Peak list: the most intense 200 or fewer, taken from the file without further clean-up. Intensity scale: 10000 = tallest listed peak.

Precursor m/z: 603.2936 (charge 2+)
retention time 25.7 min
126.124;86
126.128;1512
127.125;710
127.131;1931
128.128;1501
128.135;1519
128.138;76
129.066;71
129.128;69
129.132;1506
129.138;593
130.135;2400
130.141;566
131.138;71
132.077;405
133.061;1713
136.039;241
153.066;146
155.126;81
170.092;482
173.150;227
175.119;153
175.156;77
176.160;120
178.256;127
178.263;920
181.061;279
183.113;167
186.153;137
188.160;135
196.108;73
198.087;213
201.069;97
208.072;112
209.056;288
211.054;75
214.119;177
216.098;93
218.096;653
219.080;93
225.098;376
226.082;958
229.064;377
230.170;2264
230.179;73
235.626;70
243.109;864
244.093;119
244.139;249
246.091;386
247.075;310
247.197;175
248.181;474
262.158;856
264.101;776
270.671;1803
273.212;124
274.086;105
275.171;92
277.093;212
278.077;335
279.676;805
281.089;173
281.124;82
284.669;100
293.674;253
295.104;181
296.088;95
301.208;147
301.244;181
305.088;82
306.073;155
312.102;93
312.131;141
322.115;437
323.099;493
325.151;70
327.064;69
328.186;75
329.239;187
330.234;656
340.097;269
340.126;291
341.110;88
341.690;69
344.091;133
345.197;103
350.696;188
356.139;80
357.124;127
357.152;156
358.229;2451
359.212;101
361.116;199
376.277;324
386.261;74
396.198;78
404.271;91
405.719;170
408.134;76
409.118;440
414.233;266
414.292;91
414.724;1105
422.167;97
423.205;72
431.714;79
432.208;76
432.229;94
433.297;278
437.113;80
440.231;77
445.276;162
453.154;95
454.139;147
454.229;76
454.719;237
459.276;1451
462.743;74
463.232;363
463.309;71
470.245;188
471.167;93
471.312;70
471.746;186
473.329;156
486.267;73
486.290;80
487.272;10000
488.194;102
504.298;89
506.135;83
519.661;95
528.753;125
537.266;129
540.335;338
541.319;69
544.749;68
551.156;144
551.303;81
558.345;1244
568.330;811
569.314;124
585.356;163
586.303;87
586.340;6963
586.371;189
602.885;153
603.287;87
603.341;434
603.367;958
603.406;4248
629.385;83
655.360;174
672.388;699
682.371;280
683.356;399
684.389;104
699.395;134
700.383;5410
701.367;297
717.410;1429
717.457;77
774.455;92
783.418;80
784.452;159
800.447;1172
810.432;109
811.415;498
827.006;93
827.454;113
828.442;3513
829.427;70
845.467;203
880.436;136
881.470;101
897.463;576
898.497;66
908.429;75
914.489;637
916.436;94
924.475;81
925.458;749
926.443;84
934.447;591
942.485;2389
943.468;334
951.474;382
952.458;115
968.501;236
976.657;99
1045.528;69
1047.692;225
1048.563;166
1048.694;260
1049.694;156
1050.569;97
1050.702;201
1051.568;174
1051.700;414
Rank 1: [+229.1629]-QEVNQNMN
Certainty: confident
Modified residues: a TMT 6/10/11-plex tag on the N-terminus
Molecular formula: C45[13C]4H81N14[15N]O18S
Calculated mass: 1204.5709 Da
Share of listed intensity explained: 61%
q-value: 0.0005
Observed mass: 1204.573 Da
Stretches of unproven order: none
Peak labels: y1 133.061 | y2 264.101 | b1 358.229 | b2 487.272 | b3 586.340 | b4 700.383 | b5 828.442 | b6 942.485 | y2-H2O 246.091 | y2-NH3 247.075 | y3-NH3 361.116 | y4-H2O 488.194 | b2-NH3 470.245 | b3-H2O 568.330 | b3-NH3 569.314 | b4-H2O 682.371 | b4-NH3 683.356 | b5-H2O 810.432 | b5-NH3 811.415 | b6-H2O 924.475 | b6-NH3 925.458 | a1 330.234 | a2 459.276 | a3 558.345 | a4 672.388 | a5 800.447 | a6 914.489 | int(VN) 214.119 | int(NQ) 243.109 | int(NQN) 357.152 | cleaved tag 230.170 | reporter ion 126.124 | reporter ion 126.128 | reporter ion 127.125 | reporter ion 127.131 | reporter ion 128.128 | reporter ion 128.135 | reporter ion 128.138 | reporter ion 129.128 | reporter ion 129.132 | reporter ion 129.138 | reporter ion 130.135 | reporter ion 130.141 | reporter ion 131.138

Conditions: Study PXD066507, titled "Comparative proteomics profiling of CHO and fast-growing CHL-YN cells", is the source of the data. This one is from Cricetulus griseus. Experimental condition: tmt channels: CHO-K1-IgG cells, CHL-YN-IgG cells, lung tissue (triplicates); fraction: 24. Peptides were generated by digestion with trypsin. Instrument = Orbitrap Fusion Lumos; fragmentation = HCD.